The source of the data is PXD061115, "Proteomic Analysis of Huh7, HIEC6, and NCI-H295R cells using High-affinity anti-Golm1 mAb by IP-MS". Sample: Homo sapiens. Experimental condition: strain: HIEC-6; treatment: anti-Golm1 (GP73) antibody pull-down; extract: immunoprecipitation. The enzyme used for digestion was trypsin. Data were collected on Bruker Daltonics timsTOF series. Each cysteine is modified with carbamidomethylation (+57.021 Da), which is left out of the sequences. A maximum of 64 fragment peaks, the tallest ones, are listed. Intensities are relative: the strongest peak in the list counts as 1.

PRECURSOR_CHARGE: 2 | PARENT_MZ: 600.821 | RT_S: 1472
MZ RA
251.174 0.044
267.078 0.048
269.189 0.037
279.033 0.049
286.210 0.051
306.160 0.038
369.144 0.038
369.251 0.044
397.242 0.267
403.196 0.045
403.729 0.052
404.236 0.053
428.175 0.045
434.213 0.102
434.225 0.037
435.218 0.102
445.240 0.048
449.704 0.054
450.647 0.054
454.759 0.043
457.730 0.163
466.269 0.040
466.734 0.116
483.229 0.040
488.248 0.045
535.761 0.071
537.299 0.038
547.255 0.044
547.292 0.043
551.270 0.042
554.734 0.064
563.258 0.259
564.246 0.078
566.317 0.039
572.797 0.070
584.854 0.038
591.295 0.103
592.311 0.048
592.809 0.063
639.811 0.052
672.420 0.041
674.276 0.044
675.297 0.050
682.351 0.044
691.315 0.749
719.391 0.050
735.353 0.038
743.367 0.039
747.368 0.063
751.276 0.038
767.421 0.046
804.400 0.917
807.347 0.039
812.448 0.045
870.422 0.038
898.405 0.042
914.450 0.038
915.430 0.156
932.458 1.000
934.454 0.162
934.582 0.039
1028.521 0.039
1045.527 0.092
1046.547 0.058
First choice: (+42.01)-LLQLQEQMR
Estimated probability: 0.80
Observed mass: 1199.627 Da
Ion assignments:
ion	m/z
y2	306.160
y3	434.213
y4	563.258
y5	691.315
y6	804.400
y7	932.458
y7^2	466.734
y8	1045.527
b2	269.189
b3	397.242
b6	767.421
y5-NH3	674.276
y7-H2O	914.450
y7-NH3	915.430
y7-H2O^2	457.730
y8-NH3	1028.521
b2-H2O	251.174
a3	369.251
precursor-NH3^2	592.311
precursor-NH3^2+i	592.809